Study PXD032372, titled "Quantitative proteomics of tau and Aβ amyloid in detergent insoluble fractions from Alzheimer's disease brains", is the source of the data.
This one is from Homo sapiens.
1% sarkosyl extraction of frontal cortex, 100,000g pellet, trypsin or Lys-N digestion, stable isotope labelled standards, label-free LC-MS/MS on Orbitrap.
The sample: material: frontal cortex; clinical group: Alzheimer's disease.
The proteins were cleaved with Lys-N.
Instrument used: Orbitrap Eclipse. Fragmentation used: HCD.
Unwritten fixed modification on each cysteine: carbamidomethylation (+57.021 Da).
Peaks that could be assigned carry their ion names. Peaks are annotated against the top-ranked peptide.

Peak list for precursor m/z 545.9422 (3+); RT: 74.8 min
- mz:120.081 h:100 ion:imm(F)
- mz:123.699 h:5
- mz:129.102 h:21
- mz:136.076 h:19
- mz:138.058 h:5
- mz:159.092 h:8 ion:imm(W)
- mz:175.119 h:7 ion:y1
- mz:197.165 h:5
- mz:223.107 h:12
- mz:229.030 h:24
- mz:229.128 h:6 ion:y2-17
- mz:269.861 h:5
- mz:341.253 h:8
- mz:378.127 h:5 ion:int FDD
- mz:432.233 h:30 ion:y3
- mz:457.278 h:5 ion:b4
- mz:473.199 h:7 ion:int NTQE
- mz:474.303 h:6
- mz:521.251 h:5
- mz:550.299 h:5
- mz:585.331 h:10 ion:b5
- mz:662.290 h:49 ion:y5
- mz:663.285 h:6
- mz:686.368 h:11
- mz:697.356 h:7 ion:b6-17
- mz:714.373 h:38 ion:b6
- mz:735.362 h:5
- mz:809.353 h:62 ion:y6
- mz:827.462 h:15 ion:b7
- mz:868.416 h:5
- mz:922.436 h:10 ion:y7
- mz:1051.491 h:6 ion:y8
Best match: KLNTQEIFDDWAR - 0.99
Modified residues: none; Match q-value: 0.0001; From protein: Cytoplasmic dynein 1 heavy chain 1 (DYNC1H1, Q14204); Location: 692-704; Observed mass: 1634.805 Da; Stretches of unproven order: K1-T4, W11-A12